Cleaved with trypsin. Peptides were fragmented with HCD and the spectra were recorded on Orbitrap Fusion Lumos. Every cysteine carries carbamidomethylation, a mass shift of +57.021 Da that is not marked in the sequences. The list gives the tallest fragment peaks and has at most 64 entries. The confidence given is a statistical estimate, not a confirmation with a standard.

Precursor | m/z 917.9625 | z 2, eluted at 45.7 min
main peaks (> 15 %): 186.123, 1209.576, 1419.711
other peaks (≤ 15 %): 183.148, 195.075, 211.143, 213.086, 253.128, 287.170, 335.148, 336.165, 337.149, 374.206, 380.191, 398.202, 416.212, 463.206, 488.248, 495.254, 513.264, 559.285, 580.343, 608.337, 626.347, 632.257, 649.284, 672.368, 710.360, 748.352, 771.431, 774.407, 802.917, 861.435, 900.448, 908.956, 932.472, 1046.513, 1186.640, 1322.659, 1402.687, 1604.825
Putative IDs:
1. ETGKPIYNAIVWQCR [firm, 99%]
Monoisotopic mass: 1833.9196 Da; Precursor error: -5.0 ppm; Explained intensity: 95%; Measured neutral mass: 1833.910 Da
Matched peaks: 183.148 (int(PI-CO)), 186.123 (int(GK)), 211.143 (int(PI)), 213.086 (b2-H2O+), 287.170 (int(TGK)), 335.148 (y2+), 374.206 (int(PIY)), 398.202 (b4-H2O+), 416.212 (b4+), 463.206 (y3+), 488.248 (int(PIYN)), 495.254 (b5-H2O+), 513.264 (b5+), 559.285 (int(PIYNA)), 608.337 (b6-H2O+), 626.347 (b6+), 632.257 (y4-NH3+), 649.284 (y4+), 672.368 (int(PIYNAI)), 710.360 (y11++), 748.352 (y5+), 774.407 (y12++), 802.917 (y13++), 861.435 (y6+), 908.956 (precursor-H2O++), 932.472 (y7+), 1046.513 (y8+), 1186.640 (b11+), 1209.576 (y9+), 1322.659 (y10+), 1402.687 (y11-NH3+), 1419.711 (y11+), 1604.825 (y13+)